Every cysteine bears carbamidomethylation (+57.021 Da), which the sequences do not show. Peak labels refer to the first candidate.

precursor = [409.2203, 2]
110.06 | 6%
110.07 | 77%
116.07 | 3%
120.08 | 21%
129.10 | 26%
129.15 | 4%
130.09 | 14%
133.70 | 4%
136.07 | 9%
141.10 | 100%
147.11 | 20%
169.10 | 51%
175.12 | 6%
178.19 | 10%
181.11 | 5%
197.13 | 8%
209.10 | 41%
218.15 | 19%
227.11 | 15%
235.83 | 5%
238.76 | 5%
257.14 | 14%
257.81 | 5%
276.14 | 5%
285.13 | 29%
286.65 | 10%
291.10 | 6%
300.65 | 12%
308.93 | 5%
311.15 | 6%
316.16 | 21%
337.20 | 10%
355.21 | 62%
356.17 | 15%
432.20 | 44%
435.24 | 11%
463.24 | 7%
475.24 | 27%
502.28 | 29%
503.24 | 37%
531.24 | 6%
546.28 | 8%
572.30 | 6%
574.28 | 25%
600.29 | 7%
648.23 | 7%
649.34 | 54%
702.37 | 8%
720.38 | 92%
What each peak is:
110.07 → H immonium
120.08 → F immonium
129.10 → y1-H2O
130.09 → y1-NH3
141.10 → a2
147.11 → y1
169.10 → b2
181.11 → internal-HA-CO
209.10 → internal-HA
218.15 → y2
257.14 → internal-FH-CO
285.13 → internal-FH
300.65 → b5++
316.16 → b3
337.20 → y3-H2O
355.21 → y3
356.17 → internal-FHA
432.20 → internal-FFH
435.24 → a4
463.24 → b4
502.28 → y4
503.24 → internal-AFFH
572.30 → a5
600.29 → b5
649.34 → y5
720.38 → y6
Suggested sequence: PAFFHAK (confident)
Theoretical neutral mass: 816.4283 Da; Precursor error: -2.7 ppm; Bonds covered: 6 of 6; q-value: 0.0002; Source protein: Thioredoxin-related transmembrane protein 4 (TMX4, Q9H1E5); Organism: Homo sapiens; Cleavage: one end was not made by the enzyme

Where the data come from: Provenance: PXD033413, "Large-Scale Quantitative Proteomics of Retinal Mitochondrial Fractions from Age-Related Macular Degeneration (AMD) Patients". Source organism: Homo sapiens. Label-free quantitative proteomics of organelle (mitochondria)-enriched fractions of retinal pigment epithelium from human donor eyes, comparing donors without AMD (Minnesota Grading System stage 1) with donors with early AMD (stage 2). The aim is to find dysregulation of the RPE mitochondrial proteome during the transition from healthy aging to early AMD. Conditions of this sample: material: retinal pigment epithelium, organelle-enriched fraction; clinical group: early AMD (Minnesota Grading System stage 2). Digested with trypsin. The measurements were made on Orbitrap Fusion Lumos.